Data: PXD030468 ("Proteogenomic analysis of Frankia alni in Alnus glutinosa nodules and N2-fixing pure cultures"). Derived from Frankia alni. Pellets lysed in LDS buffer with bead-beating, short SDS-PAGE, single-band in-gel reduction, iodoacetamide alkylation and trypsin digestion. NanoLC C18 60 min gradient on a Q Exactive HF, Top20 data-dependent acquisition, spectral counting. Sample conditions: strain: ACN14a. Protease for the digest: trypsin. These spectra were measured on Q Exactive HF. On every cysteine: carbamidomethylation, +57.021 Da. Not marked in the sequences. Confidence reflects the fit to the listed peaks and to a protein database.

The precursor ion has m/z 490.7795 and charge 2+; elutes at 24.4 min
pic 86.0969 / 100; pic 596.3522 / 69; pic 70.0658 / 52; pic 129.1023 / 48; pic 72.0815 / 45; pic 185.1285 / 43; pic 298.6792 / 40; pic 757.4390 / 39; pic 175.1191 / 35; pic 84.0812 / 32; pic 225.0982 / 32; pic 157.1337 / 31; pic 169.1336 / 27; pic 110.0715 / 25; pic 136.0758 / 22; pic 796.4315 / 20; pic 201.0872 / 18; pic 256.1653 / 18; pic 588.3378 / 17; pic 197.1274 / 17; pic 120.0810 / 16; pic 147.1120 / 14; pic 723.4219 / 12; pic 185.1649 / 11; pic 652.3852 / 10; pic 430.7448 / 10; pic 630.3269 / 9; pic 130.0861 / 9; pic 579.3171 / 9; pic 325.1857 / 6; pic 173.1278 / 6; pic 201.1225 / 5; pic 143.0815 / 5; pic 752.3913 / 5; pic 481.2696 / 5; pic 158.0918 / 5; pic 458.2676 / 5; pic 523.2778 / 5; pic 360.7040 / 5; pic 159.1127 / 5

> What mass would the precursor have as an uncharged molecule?
With 1.00728 as the proton mass, (m/z − 1.00728) × 2 = 979.544 Da.

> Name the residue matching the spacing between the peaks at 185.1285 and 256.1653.
Observed 71.0368, residue mass 71.0371, matched to alanine (A).

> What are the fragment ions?
y1 +R at 175.1191; y6 at 596.3522; y6 2+ at 298.6792; y8 +AE at 796.4315; b2 +LA at 185.1285; b3 +A at 256.1653; b6 +EPP at 579.3171; y1-NH3 at 158.0918; a2 at 157.1337; internal AA at 143.0815; internal AE at 201.0872; internal PAGV at 325.1857; immonium P at 70.0658; immonium V at 72.0815; immonium L/I at 86.0969

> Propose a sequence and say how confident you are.
LAAEPPAGVR (95%)